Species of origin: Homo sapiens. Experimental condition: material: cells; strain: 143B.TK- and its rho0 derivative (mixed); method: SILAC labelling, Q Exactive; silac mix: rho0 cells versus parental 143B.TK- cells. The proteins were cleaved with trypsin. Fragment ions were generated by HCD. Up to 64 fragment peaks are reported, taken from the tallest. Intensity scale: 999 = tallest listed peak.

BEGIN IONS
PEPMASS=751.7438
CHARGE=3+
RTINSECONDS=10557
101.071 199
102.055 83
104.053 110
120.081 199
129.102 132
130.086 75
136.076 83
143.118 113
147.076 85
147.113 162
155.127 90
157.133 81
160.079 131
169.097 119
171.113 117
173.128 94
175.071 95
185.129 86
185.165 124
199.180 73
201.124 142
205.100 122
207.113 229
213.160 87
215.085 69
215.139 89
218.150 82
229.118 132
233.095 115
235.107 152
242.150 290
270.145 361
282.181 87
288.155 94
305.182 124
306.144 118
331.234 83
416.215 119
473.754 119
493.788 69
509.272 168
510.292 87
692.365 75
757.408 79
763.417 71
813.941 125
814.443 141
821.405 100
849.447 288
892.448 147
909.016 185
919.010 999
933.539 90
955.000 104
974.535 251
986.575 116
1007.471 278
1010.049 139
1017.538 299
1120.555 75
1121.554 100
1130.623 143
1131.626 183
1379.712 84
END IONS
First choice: SSLQPITTLGKSEFGEVFLAK selected as M+1 - 0.90
Elemental formula: C103H166N24O32
Calculated mass: 2251.2100 Da
Matched intensity: 35%
Bond coverage: 8 of 20
Protein match: Inactive tyrosine-protein kinase 7 (PTK7, Q13308)
Protein positions: 794-814
Species: Homo sapiens
Neutral mass: 2252.210 Da (M+1 peak)
Order taken from the database: P5-I6, T8-F18
Peak labels: y17^2 = 919.010; b3-H2O = 270.145; imm(F) = 120.081; imm(Q) = 101.071; y1 = 147.113; y2-NH3 = 201.124; y15^2 13C = 814.443; y1-H2O = 129.102; y15^2 = 813.941; b4 = 416.215; b2 = 175.071; b3 = 288.155; a2 = 147.076; y3 = 331.234; imm(E) = 102.055; y2 = 218.150; y1-NH3 = 130.086; y14^2 = 763.417